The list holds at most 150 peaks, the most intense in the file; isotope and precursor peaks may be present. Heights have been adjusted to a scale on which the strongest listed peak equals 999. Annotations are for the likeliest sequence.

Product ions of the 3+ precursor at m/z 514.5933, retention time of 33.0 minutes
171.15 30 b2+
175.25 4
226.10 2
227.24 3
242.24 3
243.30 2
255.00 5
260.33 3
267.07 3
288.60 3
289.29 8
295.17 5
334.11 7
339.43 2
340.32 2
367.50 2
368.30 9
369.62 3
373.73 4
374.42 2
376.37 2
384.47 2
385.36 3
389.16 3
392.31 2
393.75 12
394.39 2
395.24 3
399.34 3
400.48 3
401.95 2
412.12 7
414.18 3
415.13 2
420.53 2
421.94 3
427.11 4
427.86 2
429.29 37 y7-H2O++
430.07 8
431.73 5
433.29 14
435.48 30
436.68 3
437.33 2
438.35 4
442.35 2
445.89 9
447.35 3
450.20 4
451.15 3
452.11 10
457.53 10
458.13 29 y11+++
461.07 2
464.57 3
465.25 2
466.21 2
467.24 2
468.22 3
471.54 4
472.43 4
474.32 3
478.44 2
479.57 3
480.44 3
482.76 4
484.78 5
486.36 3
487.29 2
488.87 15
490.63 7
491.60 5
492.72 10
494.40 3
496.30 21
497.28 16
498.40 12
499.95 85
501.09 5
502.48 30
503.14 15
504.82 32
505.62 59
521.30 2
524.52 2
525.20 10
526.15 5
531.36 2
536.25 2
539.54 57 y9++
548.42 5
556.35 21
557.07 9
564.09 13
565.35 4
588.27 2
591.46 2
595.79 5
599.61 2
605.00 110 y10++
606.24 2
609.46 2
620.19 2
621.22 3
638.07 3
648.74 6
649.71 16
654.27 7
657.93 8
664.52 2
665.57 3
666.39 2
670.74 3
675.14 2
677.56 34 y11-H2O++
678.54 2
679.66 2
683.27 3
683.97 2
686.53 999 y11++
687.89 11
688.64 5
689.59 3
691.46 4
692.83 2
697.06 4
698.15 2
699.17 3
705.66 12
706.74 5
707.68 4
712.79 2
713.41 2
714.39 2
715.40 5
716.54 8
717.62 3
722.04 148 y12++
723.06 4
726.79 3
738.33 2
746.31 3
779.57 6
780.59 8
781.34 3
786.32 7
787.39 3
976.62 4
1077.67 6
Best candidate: VAYMTTESELNKR
Assignment confidence: 0.90
Other possibilities: -
Modifications: none
Chemical formula: C65H108N18O23S
Calculated mass: 1540.7555 Da
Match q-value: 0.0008

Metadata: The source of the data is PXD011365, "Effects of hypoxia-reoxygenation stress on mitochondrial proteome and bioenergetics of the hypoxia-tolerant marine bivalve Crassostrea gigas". Sample species: Magallana gigas. Recorded for this sample: material: gill mitochondria. The proteins had been digested by trypsin. Fragmentation: CID. MS2 resolution: low (0.5 m/z tolerance).